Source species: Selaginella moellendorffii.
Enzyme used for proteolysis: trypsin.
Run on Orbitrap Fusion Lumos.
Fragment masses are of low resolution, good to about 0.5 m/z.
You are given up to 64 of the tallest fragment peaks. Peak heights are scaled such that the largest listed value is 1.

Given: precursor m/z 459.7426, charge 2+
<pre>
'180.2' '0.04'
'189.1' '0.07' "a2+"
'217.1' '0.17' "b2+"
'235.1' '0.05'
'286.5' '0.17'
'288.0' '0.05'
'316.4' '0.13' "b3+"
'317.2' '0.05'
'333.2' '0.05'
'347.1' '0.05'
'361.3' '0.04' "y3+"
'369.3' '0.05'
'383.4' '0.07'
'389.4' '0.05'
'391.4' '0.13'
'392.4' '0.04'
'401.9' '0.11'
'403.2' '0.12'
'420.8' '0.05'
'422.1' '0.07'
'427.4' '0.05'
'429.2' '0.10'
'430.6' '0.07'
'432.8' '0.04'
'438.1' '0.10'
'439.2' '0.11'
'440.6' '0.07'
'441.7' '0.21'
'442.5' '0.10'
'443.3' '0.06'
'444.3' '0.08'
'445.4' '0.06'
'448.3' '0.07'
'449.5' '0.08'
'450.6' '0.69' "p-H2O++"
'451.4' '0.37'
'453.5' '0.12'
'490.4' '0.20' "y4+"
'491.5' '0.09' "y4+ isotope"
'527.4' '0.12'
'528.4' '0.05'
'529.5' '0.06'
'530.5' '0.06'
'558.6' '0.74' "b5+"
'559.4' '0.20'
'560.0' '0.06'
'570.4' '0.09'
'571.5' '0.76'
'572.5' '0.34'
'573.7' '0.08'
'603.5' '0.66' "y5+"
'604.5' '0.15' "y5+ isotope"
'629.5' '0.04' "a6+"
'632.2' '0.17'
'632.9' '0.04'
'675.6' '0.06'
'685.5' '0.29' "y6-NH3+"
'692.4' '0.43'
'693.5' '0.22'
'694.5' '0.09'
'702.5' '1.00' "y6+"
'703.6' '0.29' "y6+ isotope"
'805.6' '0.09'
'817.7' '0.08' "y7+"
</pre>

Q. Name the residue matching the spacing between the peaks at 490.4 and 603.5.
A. They sit 113.1 apart, and that matches leucine or isoleucine (L/I) (residue mass 113.1).

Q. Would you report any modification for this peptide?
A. Nope.

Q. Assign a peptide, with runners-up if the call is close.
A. TDVIEVDK, probability 98%

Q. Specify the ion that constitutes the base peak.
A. m/z 702.5 is due to y6+, that is, the last 6 residues (VIEVDK), charge 1+.

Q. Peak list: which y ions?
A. y3, y4, y5, y6 and y7.

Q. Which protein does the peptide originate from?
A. 40S ribosomal protein S17 (SELMODRAFT_228129, D8RLW3), residues 93 to 100.